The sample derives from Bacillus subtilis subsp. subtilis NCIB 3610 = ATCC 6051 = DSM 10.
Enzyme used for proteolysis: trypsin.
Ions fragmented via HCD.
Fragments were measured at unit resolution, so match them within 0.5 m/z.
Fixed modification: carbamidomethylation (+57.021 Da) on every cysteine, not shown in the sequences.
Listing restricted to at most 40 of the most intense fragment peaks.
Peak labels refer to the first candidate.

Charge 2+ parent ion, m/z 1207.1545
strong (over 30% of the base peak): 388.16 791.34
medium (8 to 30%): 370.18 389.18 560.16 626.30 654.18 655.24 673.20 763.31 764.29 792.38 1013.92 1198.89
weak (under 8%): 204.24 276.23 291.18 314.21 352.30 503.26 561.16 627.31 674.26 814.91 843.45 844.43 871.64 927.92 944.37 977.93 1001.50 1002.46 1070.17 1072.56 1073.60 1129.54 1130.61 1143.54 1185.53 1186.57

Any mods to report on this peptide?
No modifications to list.

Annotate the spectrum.
y2 at 204.24 | y3 at 291.18 | y4 at 388.16 | y5 at 503.26 | y6 at 560.16 | y7 at 673.20 | y9 at 843.45 | y10 at 944.37 | y13 at 1129.54 | b2 at 276.23 | b6 at 654.18 | b7 at 791.34 | b9 at 1001.50 | b11 at 1185.53 | b21(2+) at 1013.92 | y4-H2O at 370.18 | a6 at 626.30 | a7 or y17(2+) at 763.31 | y6 M+1 at 561.16 | y7 M+1 at 674.26 | b7 M+1 at 792.38 | y9 M+1 at 844.43 | b9 M+1 at 1002.46

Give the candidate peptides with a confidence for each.
FQLAGHHPIALVGGATGLIGDPSGK - near certain

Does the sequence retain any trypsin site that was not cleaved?
Missed cleavages: none.

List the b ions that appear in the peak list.
b2, b6, b7, b9, b11 and b21.

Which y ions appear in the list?
y2, y3, y4, y5, y6, y7, y9, y10 and y13.